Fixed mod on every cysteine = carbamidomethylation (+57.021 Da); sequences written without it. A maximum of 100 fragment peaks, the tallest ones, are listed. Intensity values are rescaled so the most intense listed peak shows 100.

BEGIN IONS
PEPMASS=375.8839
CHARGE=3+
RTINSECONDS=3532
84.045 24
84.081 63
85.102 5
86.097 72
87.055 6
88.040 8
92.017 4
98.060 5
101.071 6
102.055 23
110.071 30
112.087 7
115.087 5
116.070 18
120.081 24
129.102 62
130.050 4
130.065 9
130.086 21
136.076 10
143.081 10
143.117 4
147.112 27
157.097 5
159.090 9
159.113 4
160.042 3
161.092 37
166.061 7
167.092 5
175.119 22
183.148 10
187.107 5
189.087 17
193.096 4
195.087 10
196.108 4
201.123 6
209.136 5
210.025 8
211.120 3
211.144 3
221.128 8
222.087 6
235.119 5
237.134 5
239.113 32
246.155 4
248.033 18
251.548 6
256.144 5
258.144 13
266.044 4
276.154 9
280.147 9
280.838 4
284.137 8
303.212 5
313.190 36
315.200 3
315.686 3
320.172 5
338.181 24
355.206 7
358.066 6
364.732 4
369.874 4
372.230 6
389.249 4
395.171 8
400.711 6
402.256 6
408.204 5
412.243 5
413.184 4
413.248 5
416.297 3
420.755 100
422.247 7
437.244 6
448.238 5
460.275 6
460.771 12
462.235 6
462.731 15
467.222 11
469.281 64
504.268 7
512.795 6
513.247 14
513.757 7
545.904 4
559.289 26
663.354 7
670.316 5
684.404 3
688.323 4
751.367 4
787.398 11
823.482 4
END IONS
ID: TSPPLLDRAR (confidence 0.99)
Mods: none | Formula: C48H84N16O15 | Matched intensity: 35% | Backbone bonds with an ion: 8 of 9
Peak labels:
L/I immonium 86.10
D immonium 88.04
R-NH3 immonium 112.09
a2 161.09
y1 175.12
b2 189.09
y2 246.16
a3 258.14
y7 3+ 280.84
y8 3+ 313.19
y5 2+ 315.69
y6 2+ 372.23
y3 402.26
y7-NH3 2+ 412.24
y7 2+ 420.76
y8-H2O 2+ 460.28
y8-NH3 2+ 460.77
y8 2+ 469.28
y9 2+ 512.80
y7-NH3 823.48
Looks chimeric with: VTHVEPWEK, charge 3, m/z 375.53; its peaks: y1 147.11, b2 201.12, y2 276.15, b3 338.18, y3 462.24, y4 559.29, y5 688.32, y6 787.40

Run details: Species in the dataset: Homo sapiens and Mus musculus. Cleaved with trypsin. Instrument for these spectra: Q Exactive.